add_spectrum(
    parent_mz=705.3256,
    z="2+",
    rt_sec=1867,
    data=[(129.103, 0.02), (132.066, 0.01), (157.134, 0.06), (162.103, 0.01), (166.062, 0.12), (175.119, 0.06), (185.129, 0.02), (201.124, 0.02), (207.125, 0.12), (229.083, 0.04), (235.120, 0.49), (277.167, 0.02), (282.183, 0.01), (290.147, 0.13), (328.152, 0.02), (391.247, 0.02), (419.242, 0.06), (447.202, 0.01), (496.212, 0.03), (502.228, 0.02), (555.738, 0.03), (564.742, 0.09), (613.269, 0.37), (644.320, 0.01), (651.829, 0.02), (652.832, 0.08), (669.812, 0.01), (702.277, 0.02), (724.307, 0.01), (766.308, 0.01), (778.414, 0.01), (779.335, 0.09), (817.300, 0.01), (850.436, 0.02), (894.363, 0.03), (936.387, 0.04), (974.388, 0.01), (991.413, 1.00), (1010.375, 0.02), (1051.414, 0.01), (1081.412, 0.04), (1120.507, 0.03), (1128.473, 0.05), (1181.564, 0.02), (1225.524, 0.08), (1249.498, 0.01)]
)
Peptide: AIPHPDYNPDDR (0.99)
Modifications: none; Formula: C61H88N18O21; Precursor mass error: -0.4 ppm; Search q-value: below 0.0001; From protein: Granzyme C (Gzmc, P08882); Precursor neutral mass: 1408.637 Da; Order not fixed by the main ion series: Y7-N8, P9-D10
Fragment ions:
175.119: y1 +R
290.147: y2 +D
502.228: y4 +PD
779.335: y6 +YN
894.363: y7 +D
991.413: y8 +P
496.212: y8++
1128.473: y9 +H
564.742: y9++
1225.524: y10 +P
613.269: y10++
669.812: y11++ +I
185.129: b2 +AI
282.183: b3 +P
419.242: b4 +H
1120.507: b10
974.388: y8-NH3
555.738: y9-H2O++
157.134: a2
391.247: a4
207.125: PH-CO internal
235.120: PH internal
447.202: PHPD internal
702.277: PDYNPD internal
724.307: PHPDYN internal

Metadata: Organism(s): Mus musculus. Recorded for this sample: material: placental extracellular vesicles; time: embryonic day 10.5; extract: size exclusion chromatography EVs, gel band. Digestion of the proteins employed trypsin. Instrument = Orbitrap Fusion.